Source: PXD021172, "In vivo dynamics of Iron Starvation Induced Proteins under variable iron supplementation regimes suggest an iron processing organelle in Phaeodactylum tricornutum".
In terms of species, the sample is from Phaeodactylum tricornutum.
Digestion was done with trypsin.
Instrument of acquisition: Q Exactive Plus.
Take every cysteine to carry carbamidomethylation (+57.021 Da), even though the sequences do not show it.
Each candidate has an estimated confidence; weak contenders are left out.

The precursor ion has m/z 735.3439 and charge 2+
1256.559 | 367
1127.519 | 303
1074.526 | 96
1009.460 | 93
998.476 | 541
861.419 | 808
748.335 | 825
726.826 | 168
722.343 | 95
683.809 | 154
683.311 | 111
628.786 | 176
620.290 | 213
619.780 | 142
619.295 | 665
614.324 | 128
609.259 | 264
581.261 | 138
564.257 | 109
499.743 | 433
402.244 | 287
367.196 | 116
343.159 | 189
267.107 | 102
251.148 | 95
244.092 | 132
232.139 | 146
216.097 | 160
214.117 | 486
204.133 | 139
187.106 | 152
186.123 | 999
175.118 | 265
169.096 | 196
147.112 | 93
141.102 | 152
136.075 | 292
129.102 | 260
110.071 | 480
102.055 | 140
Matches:
#1 NVEEHLEGCGLGR, very strong
Chemical formula: C59H96N20O22S | Calculated monoisotopic mass: 1468.6729 Da | Explained intensity: 74% | Protein's organism: Phaeodactylum tricornutum | Residues whose order the peaks leave open: N1-V2, G8-C9, G10-L11
Ions assigned: [(175.118, "y1"), (232.139, "y2"), (402.244, "y4"), (619.295, "y6"), (748.335, "y7"), (861.419, "y8"), (998.476, "y9"), (499.743, "y9^2"), (1127.519, "y10"), (1256.559, "y11"), (628.786, "y11^2"), (214.117, "b2"), (343.159, "b3"), (609.259, "b5"), (722.343, "b6"), (186.123, "a2"), (581.261, "a5"), (726.826, "parent-17^2"), (251.148, "int HL"), (267.107, "int EH"), (102.055, "Imm-E"), (110.071, "Imm-H")]